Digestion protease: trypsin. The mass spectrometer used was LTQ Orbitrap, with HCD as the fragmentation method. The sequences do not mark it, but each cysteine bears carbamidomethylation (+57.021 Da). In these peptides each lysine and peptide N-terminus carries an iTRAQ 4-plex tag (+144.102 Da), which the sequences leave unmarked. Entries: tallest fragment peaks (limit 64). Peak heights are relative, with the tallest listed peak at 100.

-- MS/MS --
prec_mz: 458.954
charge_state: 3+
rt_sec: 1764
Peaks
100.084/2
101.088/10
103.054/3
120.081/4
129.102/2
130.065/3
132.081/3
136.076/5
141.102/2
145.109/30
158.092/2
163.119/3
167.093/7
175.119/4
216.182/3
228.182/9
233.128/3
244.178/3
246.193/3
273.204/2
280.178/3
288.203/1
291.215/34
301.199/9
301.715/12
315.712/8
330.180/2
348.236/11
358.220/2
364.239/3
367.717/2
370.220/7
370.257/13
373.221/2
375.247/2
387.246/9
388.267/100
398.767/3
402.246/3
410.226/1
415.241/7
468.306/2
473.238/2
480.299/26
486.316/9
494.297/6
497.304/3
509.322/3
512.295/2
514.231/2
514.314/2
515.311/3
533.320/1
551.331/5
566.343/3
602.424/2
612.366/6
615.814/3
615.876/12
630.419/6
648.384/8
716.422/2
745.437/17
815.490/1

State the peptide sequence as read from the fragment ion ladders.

From precursor m/z 458.954 and charge 3+, the neutral mass comes to 1373.840 Da.

y series read C-terminus first; origin at water plus a proton (19.018):
y1 291.215: +272.197 = K(+144.10)
y2 388.267: +97.052 = P
y3 551.331: +163.064 = Y
y4 648.384: +97.053 = P
y5 745.437: +97.053 = P
From the last y ion to the intact peptide (MH+): 629.41 = a stretch that the mass alone does not identify

Start at 1.007 (a proton) and follow the b series from the N-terminus:
b1 244.178: +243.171 = V with the terminal +144.10
b2 358.220: +114.042 = N
b3 630.419: +272.199 = K(+144.10)

Sequence matched: VNKPPYPK (theoretical mass 1373.840 Da).

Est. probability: 99%
Explained peaks:
388.267 y2
291.215 y1
145.109 tag ion
745.437 y5
370.257 y2-H2O
387.246 int(NK)
315.712 b3^2
648.384 y4
494.297 b6^2
630.419 b3
136.076 immonium Y
551.331 y3
509.322 y6^2
364.239 b4^2
566.343 y7^2
244.178 b1
216.182 a1
373.221 y5^2
358.220 b2
273.204 y1-H2O
602.424 a3
533.320 y3-H2O